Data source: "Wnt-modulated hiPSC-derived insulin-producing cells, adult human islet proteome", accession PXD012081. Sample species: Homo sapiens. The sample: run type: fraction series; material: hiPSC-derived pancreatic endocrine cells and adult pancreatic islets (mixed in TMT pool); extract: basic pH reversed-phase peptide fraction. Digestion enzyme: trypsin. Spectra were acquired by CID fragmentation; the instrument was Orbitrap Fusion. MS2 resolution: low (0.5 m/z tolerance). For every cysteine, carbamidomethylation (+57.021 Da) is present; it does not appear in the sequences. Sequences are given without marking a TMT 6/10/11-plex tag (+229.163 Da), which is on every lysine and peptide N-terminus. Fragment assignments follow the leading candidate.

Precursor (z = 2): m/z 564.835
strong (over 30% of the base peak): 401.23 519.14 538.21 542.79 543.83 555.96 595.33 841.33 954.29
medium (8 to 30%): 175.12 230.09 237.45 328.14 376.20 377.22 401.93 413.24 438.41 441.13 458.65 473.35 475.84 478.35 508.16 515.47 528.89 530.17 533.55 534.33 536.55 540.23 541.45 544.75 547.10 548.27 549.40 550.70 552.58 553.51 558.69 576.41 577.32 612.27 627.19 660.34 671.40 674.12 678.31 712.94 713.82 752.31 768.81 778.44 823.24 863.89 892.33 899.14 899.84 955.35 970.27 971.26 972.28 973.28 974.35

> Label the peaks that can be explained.
175.12 = y1, 752.31 = y6, 678.31 = b4, 841.33 = b5, 660.34 = b4-H2O, 555.96 = parent-H2O²⁺

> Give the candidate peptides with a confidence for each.
FTVTYLR
Estimated probability: 95%

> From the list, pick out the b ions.
b4 and b5.

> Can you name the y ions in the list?
y1 and y6.

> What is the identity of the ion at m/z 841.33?
The peak at m/z 841.33 is the ion b5, which here means the first 5 residues (FTVTY), charge 1+.

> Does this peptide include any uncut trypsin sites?
There are none.